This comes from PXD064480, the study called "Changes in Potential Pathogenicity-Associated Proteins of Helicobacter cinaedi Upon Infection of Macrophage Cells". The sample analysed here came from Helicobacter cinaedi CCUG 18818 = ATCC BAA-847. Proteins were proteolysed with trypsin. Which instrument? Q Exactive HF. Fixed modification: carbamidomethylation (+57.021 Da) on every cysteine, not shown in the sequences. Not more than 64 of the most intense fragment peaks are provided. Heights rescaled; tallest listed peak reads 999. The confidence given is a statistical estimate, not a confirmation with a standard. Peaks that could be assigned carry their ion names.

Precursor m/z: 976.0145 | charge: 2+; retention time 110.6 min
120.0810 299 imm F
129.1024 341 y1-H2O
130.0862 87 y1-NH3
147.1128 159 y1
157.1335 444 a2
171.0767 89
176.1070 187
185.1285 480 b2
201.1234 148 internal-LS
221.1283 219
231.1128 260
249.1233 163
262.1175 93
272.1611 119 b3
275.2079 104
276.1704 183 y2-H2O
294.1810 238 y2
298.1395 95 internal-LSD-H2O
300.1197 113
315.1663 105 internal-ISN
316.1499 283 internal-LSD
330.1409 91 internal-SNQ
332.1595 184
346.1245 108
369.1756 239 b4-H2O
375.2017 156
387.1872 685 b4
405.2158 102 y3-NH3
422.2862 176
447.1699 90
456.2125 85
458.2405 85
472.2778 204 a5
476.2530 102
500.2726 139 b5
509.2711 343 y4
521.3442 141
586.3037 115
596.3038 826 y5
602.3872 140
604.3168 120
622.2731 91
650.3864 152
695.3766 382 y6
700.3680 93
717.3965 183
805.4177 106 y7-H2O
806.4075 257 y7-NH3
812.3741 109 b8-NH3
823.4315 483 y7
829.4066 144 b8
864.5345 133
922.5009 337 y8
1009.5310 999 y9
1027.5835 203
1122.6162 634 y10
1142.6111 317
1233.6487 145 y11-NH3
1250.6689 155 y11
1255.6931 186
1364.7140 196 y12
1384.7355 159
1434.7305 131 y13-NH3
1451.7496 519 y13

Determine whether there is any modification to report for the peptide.
None.

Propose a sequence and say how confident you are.
ALSDISNQLSVQVSSQFK
Conf.: high, 99%
Probable second peptide in the scan: FTTSEEIDYTIEVFKK, charge 2, m/z 975.49; its peaks: 249.1233 = b2; 275.2079 = y2; 521.3442 = y4; 650.3864 = y5; 1027.5835 = y8; 1142.6111 = y9; 1255.6931 = y10; 1384.7355 = y11